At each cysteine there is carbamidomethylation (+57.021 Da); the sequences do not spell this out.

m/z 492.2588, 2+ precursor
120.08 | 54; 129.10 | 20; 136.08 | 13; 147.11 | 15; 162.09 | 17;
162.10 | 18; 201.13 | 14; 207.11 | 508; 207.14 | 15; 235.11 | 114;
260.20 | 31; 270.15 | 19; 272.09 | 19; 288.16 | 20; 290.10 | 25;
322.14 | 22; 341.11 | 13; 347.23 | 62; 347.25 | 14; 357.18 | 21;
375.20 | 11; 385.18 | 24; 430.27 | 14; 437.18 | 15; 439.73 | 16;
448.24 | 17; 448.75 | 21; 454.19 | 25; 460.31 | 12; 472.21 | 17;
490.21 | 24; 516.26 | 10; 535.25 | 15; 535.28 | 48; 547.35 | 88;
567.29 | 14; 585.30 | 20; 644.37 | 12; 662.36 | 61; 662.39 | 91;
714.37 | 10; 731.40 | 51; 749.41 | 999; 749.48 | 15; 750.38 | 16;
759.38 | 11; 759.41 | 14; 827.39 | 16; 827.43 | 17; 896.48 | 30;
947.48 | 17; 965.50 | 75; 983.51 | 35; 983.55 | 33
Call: SFSDSLSLK
Match probability: 0.50
Not ruled out: SFSDSLSIK, probability 0.50
The sequence fits with Ile and with Leu.
Labelled peaks (best match):
Imm-F 120.08
y1-H2O 129.10
y1 147.11
internal SL 201.13
a2 207.11
b2 235.11
y2 260.20
internal SLS-H2O 270.15
internal SDS-H2O 272.09
internal SLS 288.16
internal SDS 290.10
b3 322.14
y3 347.23
y7++ 375.20
b4 437.18
y8-H2O++ 439.73
y8++ 448.75
y4 460.31
y5 547.35
y6-H2O 644.37
y6 662.39
y7-H2O 731.40
y7 749.41
y8 896.48
precursor 983.51

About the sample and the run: The biological source of the sample is Strongyloides stercoralis. 10,000 iL3 lysed in RapiGest/TEAB with sonication; reduced (TCEP), alkylated (iodoacetamide), trypsin-digested, C18 cleanup. Micro-LC (Halo C18) and nano-LC (PepMap C18) with TripleTOF 5600+ DDA; searched with ProteinPilot/Mascot against S. stercoralis UniProt. Sample details: material: infective third-stage larvae (iL3); time: 3 days agar plate culture; extract: RapiGest SF in TEAB lysate, tryptic digest. Cleavage enzyme: trypsin. Instrument for these spectra: TripleTOF 5600.